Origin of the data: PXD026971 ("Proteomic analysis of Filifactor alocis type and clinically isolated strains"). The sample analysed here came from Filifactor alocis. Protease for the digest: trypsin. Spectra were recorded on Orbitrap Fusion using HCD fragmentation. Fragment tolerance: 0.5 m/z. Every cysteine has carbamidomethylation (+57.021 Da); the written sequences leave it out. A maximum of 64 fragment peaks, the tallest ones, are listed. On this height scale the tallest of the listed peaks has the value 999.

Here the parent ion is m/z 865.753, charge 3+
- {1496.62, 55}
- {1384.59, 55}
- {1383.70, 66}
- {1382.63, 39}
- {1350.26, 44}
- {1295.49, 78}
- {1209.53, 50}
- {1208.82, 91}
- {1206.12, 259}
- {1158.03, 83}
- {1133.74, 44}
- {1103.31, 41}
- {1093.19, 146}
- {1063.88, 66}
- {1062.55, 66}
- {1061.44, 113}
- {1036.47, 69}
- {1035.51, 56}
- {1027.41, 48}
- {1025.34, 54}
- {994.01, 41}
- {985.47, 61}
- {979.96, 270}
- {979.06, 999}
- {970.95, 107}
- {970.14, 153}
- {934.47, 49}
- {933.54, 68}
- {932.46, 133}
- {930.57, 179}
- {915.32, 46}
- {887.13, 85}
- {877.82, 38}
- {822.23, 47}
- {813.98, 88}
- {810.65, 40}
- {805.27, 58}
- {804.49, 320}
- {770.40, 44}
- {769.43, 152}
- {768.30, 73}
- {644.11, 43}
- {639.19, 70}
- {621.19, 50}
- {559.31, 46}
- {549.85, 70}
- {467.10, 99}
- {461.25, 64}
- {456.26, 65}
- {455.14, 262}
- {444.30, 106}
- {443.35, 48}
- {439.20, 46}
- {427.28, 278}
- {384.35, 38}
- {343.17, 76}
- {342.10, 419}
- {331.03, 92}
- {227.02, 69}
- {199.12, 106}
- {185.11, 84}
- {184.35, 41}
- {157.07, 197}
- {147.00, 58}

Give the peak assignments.
y1 147.00, a2 157.07, b2 185.11, y3 331.03, y4-NH3 427.28, y4 444.30, y7 769.43, y7+i 770.40, y21^3 804.49, y15^2 887.13, y16^2 930.57, y8 932.46, y17-H2O^2 970.14, y17^2 979.06, y18^2 1035.51, y9 1061.44, y9+i 1062.55, y19^2 1093.19, y20^2 1158.03, y21^2 1206.12, y11 1295.49, y12 1382.63, y13 1496.62

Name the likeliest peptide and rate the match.
AIPEDIPSEFNSSFEYGMHLALK
Reliability: secure
Could also be: none in contention

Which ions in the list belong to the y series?
y1, y3, y4, y7, y8, y9, y11, y12, y13, y15, y16, y17, y18, y19, y20 and y21.

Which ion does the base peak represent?
m/z 979.06 is identified as y17^2, representing the last 17 residues (PSEFNSSFEYGMHLALK), charge 2+.

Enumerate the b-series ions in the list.
b2.